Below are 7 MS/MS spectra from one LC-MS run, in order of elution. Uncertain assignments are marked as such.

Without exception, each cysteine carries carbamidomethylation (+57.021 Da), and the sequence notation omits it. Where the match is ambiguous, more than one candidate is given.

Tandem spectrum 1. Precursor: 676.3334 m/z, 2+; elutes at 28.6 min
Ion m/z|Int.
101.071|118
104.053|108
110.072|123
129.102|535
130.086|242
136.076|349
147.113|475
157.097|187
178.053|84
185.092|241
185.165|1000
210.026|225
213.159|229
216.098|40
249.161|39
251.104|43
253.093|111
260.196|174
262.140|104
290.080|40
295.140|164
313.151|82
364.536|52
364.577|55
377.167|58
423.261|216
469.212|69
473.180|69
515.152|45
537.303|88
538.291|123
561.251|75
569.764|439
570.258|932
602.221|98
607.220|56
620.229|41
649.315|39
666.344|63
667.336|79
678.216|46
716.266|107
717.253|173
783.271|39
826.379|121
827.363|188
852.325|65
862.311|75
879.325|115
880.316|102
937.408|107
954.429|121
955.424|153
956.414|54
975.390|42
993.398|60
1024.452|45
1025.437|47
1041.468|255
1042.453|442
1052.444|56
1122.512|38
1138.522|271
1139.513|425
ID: VIPSQCEN[+0.9840]YIK
Estimated confidence: fair, 70%
Lower-ranked matches: VIPSQ[+0.9840]CENYIK [speculative, 25%]
Fragment ions, taking the likeliest candidate: 185.165 (a2), 570.258 (y9++), 129.102 (y1-H2O), 147.113 (y1), 1042.453 (y8), 1139.513 (y9), 136.076 (imm Y), 130.086 (y1-NH3), 185.092 (internal PS), 213.159 (b2), 423.261 (y3), 827.363 (y6), 157.097 (internal PS-CO), 260.196 (y2), 717.253 (internal PSQCEN[+0.9840]), 295.140 (internal PSQ-H2O), 955.424 (y7), 538.291 (y4), 101.071 (imm Q), 937.408 (y7-H2O), 602.221 (internal PSQCE), 313.151 (internal PSQ), 667.336 (y5), 561.251 (y9-H2O++), 473.180 (internal PSQC), 469.212 (y7-H2O++), 1025.437 (y8-NH3), 1024.452 (y8-H2O), 290.080 (internal CE), 216.098 (internal SQ), 649.315 (y5-H2O)

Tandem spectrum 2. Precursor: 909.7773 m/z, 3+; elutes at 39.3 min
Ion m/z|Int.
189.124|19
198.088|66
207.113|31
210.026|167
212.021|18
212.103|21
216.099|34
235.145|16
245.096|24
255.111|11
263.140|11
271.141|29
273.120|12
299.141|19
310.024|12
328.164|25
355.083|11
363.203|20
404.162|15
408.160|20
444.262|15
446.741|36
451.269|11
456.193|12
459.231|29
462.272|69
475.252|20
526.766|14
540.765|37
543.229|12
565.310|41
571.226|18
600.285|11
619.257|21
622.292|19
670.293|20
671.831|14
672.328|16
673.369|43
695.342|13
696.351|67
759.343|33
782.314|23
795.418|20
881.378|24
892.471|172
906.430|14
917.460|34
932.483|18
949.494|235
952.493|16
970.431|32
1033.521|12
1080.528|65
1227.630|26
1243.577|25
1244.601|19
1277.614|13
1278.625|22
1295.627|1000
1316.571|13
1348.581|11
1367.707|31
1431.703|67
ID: IQTNDEEPFHM[+15.9949]RIIADRQGVEGR
Estimated confidence: speculative, 15%
Lower-ranked matches: SVSGKPGLSDSPTSETWRTWSM[+15.9949]RR selected as M+3 [speculative, 15%]
Fragment ions, taking the likeliest candidate: 949.494 (y16++), 892.471 (y15-NH3++), 1243.577 (y21++), 906.430 (b15++)

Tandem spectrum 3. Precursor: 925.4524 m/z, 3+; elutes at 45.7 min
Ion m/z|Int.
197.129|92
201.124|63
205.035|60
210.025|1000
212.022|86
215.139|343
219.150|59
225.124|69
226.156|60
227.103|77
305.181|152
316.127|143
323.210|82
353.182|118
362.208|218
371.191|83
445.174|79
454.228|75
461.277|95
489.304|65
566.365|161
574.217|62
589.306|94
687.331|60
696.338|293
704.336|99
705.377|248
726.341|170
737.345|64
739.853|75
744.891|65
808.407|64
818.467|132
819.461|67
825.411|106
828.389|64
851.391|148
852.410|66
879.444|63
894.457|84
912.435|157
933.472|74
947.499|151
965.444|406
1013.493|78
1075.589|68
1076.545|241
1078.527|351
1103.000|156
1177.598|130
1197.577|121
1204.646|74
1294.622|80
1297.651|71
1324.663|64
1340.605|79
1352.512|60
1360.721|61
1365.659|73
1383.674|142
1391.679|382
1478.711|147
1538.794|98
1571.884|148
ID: ELQTPAKENGEVSPW[+31.9898]EELSEALSAK
Estimated confidence: tentative, 40%
Fragment ions: 1391.679 (y12), 215.139 (a2), 696.338 (y12++), 705.377 (y7), 1076.545 (y10), 305.181 (y3), 947.499 (y9), 1478.711 (y13), 1383.674 (b13), 818.467 (y8), 1197.577 (b11), 353.182 (b3-H2O), 371.191 (b3), 1294.622 (y11), 445.174 (internal PW[+31.9898]E), 454.228 (b4-H2O), 739.853 (y13++), 1365.659 (b13-H2O), 225.124 (b2-H2O), 489.304 (y5), 201.124 (y2-NH3), 879.444 (b8-H2O), 574.217 (internal PW[+31.9898]EE), 687.331 (y12-H2O++)

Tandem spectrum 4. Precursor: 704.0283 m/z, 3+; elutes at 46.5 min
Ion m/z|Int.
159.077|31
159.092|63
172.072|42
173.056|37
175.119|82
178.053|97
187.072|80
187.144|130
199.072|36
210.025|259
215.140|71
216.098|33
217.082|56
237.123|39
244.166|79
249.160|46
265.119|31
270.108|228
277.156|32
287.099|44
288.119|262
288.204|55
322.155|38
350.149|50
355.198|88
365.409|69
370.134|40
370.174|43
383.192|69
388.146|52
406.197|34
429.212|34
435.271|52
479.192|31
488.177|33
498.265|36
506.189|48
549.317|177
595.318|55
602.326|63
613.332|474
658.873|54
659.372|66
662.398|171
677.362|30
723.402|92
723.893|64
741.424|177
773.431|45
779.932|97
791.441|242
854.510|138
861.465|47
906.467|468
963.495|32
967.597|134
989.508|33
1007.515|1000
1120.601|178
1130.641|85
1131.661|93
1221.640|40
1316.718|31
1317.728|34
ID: VELEAKVDALNDEINFLR plus a sodium ion in place of a proton (+21.982 Da), site not determined
Estimated confidence: tentative, 40%
Fragment ions: 906.467 (b8), 791.441 (b7), 549.317 (y4), 662.398 (y5), 175.119 (y1), 288.204 (y2), 435.271 (y3), 773.431 (b7-H2O)

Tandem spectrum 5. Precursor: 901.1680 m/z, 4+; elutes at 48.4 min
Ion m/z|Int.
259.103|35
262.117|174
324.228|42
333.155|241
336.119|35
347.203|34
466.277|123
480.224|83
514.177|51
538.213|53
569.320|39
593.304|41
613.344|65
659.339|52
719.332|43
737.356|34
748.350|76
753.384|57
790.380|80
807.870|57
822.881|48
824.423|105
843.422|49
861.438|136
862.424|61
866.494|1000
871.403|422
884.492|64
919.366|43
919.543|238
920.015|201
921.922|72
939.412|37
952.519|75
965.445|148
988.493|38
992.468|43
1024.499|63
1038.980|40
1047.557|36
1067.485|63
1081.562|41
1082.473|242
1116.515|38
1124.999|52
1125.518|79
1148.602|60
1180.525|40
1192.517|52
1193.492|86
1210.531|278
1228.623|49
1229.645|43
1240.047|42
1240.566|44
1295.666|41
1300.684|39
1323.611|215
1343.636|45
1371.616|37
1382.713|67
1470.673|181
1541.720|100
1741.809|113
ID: TTYGDPLIYVTEN[+0.9840]GFSTPGDEDFEKATADYKR
Estimated confidence: firm, 98%
Fragment ions: 871.403 (y15++), 965.445 (y17++), 861.438 (b8), 466.277 (y3), 1741.809 (y15), 824.423 (y7), 748.350 (b7), 952.519 (y8), 921.922 (y16++), 1024.499 (b9), 1067.485 (y19++), 753.384 (y6), 538.213 (b5), 1124.999 (y20++), 514.177 (internal PGDED), 843.422 (b8-H2O), 1228.623 (y10), 822.881 (y14++), 324.228 (internal PLI), 1240.047 (y22++), 1081.562 (y9), 1180.525 (y21-H2O++), 1038.980 (y18++), 336.119 (internal YGD)

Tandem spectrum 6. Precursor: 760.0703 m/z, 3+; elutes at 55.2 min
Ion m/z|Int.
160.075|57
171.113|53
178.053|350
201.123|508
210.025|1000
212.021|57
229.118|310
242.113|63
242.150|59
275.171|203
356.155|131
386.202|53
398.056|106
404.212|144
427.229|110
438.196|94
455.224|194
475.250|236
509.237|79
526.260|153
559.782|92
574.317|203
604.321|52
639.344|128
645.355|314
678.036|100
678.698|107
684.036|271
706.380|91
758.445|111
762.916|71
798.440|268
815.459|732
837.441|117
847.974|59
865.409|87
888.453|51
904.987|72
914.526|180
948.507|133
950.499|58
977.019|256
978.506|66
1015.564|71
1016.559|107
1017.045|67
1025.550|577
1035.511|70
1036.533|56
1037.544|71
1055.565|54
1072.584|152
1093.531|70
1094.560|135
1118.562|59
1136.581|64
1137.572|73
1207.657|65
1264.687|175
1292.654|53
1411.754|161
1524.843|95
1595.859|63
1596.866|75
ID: unidentified

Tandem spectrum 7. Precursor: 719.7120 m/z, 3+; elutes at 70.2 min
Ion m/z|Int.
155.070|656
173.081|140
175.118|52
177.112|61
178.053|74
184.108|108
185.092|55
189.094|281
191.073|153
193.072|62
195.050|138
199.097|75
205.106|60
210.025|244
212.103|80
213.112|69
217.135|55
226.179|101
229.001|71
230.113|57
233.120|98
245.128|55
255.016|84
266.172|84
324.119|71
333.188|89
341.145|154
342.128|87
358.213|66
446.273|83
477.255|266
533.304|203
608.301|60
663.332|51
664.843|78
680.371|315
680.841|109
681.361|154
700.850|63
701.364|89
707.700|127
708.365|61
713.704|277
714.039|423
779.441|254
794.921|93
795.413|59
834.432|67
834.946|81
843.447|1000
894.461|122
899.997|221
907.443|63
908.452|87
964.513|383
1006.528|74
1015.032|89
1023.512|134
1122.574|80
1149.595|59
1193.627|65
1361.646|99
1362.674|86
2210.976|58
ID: unassigned

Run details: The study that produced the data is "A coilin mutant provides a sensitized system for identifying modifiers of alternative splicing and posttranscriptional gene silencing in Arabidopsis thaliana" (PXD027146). In terms of species, the sample is from Arabidopsis thaliana. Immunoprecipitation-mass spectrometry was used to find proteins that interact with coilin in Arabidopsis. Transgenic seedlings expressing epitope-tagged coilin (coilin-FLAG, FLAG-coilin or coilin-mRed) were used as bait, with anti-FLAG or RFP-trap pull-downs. Conditions of this sample: strain: Col-0; material: seedlings; time: 2 weeks old. The sample was digested using trypsin. Instrument: Q Exactive, HCD.